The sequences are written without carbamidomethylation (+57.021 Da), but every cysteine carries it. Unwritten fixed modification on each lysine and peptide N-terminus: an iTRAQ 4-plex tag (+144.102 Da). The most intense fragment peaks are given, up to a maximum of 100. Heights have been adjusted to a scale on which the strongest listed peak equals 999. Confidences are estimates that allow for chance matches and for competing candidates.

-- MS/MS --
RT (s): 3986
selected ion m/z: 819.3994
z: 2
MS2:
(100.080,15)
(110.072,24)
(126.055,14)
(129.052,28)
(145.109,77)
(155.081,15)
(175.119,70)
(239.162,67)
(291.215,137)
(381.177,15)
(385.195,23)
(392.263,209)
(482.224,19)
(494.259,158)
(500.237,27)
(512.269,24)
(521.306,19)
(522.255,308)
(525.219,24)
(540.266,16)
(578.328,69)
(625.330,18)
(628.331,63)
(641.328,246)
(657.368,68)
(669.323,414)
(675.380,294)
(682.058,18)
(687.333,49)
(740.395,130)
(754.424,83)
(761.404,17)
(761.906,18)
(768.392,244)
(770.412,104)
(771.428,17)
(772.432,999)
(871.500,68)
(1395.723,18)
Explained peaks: Imm-H (110.072), tag ion (145.109), internal-PG (155.081), y1 (291.215), internal-PPGE (381.177), b4-98 (385.195), y2 (392.263), internal-PPGET (482.224), y3 (521.306), b5-98 (522.255), y4 (578.328), y5-18 (657.368), b6-98 (669.323), y5 (675.380), y6-18 (754.424), b7-98 (768.392), prec-98^2 (770.412), y6 (772.432), y7 (871.500)
Proposed peptide: S(+79.97)GGGHFVPPGETK
Confidence: confident, 99%
Modified residues: phosphorylation on S1 | Elemental formula: C64[13C]6H109N18[15N]2O23P | Error: -0.7 ppm | Bond coverage: 7 of 12 | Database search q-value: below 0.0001 | From protein: 182 kDa tankyrase-1-binding protein (Tnks1bp1, P58871) | Residues: 1136-1148 | Protein's organism: Mus musculus | Observed mass: 1636.784 Da | Order not fixed by the main ion series: S1-F6

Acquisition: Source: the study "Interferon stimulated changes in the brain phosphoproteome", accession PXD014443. The biological material was derived from Mus musculus. Enzymatic digestion was performed using trypsin. Data were collected on Q Exactive.